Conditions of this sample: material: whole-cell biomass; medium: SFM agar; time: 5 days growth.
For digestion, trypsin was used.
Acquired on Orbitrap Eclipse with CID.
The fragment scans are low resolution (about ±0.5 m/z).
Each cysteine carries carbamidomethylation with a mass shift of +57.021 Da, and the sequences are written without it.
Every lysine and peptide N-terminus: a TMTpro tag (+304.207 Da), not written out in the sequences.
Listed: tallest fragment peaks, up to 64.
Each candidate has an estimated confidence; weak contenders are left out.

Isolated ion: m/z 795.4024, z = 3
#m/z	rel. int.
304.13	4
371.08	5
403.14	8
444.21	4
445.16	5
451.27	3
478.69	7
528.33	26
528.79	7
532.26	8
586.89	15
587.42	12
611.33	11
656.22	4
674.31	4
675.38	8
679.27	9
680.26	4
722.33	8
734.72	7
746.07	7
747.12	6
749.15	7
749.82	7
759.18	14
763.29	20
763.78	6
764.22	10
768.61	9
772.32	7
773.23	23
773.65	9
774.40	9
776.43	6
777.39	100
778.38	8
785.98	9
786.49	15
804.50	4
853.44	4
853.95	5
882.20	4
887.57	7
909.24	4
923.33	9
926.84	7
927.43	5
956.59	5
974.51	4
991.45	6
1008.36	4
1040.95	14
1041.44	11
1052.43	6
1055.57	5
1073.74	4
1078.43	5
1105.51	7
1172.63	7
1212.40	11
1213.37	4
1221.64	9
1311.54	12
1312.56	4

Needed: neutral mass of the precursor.
2383.185 Da. Working: subtract the proton mass 1.00728 from the m/z, then multiply by 3.

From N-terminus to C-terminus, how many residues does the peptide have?
18 residues long.

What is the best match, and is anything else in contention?
VAEAVLSVVCEDEFEVER [0.99]

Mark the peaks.
| m/z | ion |
|---|---|
| 304.13 | y2+ |
| 403.14 | y3+ |
| 532.26 | y4+ |
| 679.27 | y5+ |
| 923.33 | y7+ |
| 1052.43 | y8+ |
| 1212.40 | y9+ |
| 1311.54 | y10+ |
| 656.22 | y10++ |
| 675.38 | b4+ |
| 887.57 | b6+ |
| 974.51 | b7+ |
| 1172.63 | b9+ |
| 586.89 | b9++ |
| 853.44 | b13++ |
| 1040.95 | b16++ |
| 1105.51 | b17++ |
| 956.59 | b7-H2O+ |
| 1055.57 | b8-H2O+ |
| 722.33 | b11-H2O++ |
| 680.26 | y5+ isotope |
| 1213.37 | y9+ isotope |
| 1312.56 | y10+ isotope |

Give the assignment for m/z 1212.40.
Identity of m/z 1212.40: y9+ - the last 9 residues (CEDEFEVER), charge 1+.

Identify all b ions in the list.
b4, b6, b7, b9, b13, b16 and b17.